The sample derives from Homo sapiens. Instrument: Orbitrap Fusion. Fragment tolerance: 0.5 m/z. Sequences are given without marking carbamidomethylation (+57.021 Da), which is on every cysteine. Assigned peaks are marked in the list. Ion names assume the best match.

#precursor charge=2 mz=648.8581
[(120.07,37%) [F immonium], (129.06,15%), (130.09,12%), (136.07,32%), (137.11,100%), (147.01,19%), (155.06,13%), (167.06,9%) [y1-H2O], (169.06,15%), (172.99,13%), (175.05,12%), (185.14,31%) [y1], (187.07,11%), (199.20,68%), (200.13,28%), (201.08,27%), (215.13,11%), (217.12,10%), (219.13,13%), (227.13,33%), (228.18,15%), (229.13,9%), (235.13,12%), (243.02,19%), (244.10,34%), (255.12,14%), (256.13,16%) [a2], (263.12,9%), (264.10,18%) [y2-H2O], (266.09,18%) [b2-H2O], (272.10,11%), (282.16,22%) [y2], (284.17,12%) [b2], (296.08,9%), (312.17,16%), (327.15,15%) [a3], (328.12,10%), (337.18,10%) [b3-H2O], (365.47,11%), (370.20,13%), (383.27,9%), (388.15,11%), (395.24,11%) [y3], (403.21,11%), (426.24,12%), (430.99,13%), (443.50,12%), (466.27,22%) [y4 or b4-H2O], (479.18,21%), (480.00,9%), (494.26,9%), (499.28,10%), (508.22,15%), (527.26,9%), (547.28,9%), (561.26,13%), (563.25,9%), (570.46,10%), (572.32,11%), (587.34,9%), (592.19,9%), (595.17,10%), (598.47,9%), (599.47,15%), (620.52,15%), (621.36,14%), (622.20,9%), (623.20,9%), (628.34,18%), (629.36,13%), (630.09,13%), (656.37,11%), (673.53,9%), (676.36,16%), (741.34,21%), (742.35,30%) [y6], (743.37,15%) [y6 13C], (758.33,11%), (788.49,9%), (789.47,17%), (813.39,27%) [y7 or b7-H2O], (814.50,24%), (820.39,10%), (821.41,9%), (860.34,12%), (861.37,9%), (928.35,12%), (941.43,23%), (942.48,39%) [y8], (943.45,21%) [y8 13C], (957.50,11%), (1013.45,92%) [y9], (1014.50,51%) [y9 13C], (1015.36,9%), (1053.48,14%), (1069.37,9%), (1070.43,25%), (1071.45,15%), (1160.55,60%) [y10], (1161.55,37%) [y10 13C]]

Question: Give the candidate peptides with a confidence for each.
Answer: {"K(+8)FAEAFEAIPR(+10)": 0.99}

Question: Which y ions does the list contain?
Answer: y1, y2, y3, y6, y8, y9 and y10.

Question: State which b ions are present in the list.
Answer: b2.

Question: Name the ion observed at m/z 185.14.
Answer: Peak at m/z 185.14, assigned y1: the last residue (R), charge 1+.

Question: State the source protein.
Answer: T-complex protein 1 subunit theta (CCT8, P50990), residues 440 to 450.